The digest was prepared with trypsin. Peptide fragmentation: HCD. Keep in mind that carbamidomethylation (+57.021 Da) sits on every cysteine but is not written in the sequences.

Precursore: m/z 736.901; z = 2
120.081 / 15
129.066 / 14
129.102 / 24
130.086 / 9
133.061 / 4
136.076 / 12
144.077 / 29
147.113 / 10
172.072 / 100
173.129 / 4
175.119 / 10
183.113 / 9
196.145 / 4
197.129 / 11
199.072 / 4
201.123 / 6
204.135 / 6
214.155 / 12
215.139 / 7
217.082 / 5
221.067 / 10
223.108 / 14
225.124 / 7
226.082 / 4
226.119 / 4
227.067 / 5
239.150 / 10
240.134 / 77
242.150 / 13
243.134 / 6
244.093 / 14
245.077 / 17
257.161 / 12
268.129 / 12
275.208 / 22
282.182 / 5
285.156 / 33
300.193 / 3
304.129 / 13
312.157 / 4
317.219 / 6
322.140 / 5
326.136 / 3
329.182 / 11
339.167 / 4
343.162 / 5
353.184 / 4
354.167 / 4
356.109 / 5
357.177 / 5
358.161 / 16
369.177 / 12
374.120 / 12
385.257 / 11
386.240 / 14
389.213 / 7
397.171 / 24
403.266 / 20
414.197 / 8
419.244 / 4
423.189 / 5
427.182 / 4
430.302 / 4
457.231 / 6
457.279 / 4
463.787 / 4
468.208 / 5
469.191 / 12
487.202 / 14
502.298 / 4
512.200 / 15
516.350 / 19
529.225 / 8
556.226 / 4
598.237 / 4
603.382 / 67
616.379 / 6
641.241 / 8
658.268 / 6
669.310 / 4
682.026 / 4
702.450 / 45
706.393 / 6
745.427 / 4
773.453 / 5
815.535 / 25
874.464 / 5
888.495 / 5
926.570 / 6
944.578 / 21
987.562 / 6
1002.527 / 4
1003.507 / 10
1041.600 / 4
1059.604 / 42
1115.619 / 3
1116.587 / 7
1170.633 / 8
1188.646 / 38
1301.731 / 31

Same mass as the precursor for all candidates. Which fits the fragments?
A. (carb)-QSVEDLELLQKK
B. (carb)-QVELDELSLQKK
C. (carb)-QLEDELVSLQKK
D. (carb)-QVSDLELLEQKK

Candidate C. For the b and y ions, the match counts are 7 for A, 7 for B, 16 for C and 6 for D.

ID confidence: 99%
Ions assigned: 172.07 -> b1 | 603.38 -> y5 | 702.45 -> y6 | 1059.60 -> y9 | 1188.65 -> y10 | 285.16 -> b2 | 1301.73 -> y11 | 144.08 -> a1 | 815.54 -> y7 | 129.10 -> y1-H2O | 397.17 -> b3-NH3 | 275.21 -> y2 | 944.58 -> y8 | 403.27 -> y3 | 516.35 -> y4 | 245.08 -> internal-ED | 358.16 -> internal-LED | 512.20 -> b4-NH3 | 487.20 -> internal-LEDE | 386.24 -> y3-NH3 | 242.15 -> internal-LQ | 257.16 -> a2 | 214.16 -> internal-LQ-CO | 268.13 -> b2-NH3 | 374.12 -> internal-EDE | 385.26 -> y3-H2O | 329.18 -> internal-SLQ | 147.11 -> y1 | 183.11 -> internal-SL-H2O | 130.09 -> y1-NH3 | 641.24 -> b5-NH3 | 1170.63 -> y10-H2O | 414.20 -> b3 | 529.23 -> b4 | 225.12 -> internal-LE-H2O | 215.14 -> internal-LE-CO | 201.12 -> internal-SL | 243.13 -> internal-LE | 926.57 -> y8-H2O | 658.27 -> b5 | 457.23 -> internal-DELV | 282.18 -> internal-LVS-H2O | 356.11 -> internal-EDE-H2O | 227.07 -> internal-ED-H2O | 217.08 -> internal-ED-CO | 173.13 -> internal-SL-CO | 463.79 -> y8-H2O^2 | 457.28 -> internal-SLQK | 1041.60 -> y9-H2O | 300.19 -> internal-LVS